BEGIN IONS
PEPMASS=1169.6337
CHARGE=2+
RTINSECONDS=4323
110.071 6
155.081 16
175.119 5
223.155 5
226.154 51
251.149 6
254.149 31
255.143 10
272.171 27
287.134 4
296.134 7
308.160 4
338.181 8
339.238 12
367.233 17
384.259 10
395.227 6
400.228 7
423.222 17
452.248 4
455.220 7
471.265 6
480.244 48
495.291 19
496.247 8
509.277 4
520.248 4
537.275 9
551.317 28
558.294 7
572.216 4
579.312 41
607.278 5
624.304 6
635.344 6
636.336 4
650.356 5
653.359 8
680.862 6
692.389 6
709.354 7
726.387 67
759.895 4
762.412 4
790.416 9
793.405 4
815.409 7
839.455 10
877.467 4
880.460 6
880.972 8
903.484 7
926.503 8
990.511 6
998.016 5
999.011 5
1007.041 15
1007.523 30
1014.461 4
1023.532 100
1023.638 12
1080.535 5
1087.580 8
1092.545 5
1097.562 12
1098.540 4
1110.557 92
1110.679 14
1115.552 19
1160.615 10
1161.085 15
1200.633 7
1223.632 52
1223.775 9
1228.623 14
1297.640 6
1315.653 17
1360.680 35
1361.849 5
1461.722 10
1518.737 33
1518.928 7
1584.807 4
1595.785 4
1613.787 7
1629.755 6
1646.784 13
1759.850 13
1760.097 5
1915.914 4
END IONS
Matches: {"(-17.03)-QTLPGVLQGTHLSPSLPASAQPR": "99%"}
Modifications: cyclisation to pyroglutamate on the N-terminus
Calculated mass: 2337.2441 Da
Share of listed intensity explained: 38%
Bond coverage: 16 of 22
Protein's organism: Homo sapiens
Assigned peaks:
* 726.387 = y7
* 480.244 = b5
* 579.312 = b6
* 254.149 = int(PGV)
* 551.317 = a6
* 272.171 = y2
* 495.291 = int(PGVLQ)
* 367.233 = int(LPGV)
* 423.222 = b4
* 1007.041 = y20²⁺
* 1097.562 = b11-H2O
* 255.143 = y2-NH3
* 839.455 = y8
* 1160.615 = prec-H2O²⁺
* 926.503 = y9
* 338.181 = int(HLS)
* 709.354 = y7-NH3
* 558.294 = y5
* 815.409 = y16-NH3²⁺
* 400.228 = y3
* 455.220 = int(PASAQ)
* 296.134 = int(GTH)
* 395.227 = a4
* 471.265 = y4
* 880.460 = y17²⁺
* 110.071 = H immonium
* 692.389 = b7
* 680.862 = y13²⁺
* 175.119 = y1
* 1098.540 = b11-NH3
* 759.895 = y15²⁺
* 308.160 = b3-H2O
* 877.467 = b9
* 287.134 = int(QGT)
* 452.248 = a5

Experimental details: The sample was taken from Homo sapiens. The peptides come from proteins digested with trypsin. Tandem mass spectra were obtained by HCD.